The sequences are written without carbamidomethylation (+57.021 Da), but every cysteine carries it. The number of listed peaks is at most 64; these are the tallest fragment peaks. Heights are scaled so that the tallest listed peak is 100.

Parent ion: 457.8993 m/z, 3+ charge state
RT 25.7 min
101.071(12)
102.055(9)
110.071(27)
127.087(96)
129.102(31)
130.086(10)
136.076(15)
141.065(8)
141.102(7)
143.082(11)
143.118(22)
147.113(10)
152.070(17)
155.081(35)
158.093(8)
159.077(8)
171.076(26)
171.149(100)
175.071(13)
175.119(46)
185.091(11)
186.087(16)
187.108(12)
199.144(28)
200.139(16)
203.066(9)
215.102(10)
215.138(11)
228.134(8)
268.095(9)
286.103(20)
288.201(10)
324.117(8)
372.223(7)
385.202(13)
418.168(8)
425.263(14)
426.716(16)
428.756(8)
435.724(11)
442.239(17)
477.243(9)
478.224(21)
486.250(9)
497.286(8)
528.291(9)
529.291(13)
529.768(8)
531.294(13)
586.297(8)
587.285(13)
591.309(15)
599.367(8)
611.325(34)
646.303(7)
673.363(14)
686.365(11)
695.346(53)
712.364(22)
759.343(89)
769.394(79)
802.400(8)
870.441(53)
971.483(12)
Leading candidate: VVN[+0.9840]STTGTGEHLR
Chance of being right: 99%
Could also be: none found
Calculated monoisotopic mass: 1370.6790 Da; Intensity explained: 49%; Backbone bonds with an ion: 10 of 12; Protein: Thrombospondin-2 (THBS2, P35442); Measured neutral mass: 1370.676 Da
Ion assignments:
102.055	imm. E
110.071	imm. H
141.065	int. TG-H2O
158.093	y(1)-NH3
159.077	int. TG
171.149	a(2)
175.071	int. N[+0.9840]S-CO
175.119	y(1)
187.108	int. VN[+0.9840]-CO
199.144	b(2)
203.066	int. N[+0.9840]S
215.102	int. VN[+0.9840]
288.201	y(2)
385.202	y(7)++
425.263	y(3)
426.716	y(8)-H2O++
435.724	y(8)++
477.243	y(9)-H2O++
486.250	y(9)++
529.768	y(10)++
587.285	y(11)++
611.325	y(5)
695.346	y(6)-NH3
712.364	y(6)
769.394	y(7)
870.441	y(8)
971.483	y(9)

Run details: Sample species: Homo sapiens. Conditions of this sample: material: lung tissue; clinical group: lung adenocarcinoma tumor; method: nanoLC-MS/MS, Q Exactive Plus, data-dependent, label-free. The protease here was trypsin. Ions fragmented via HCD.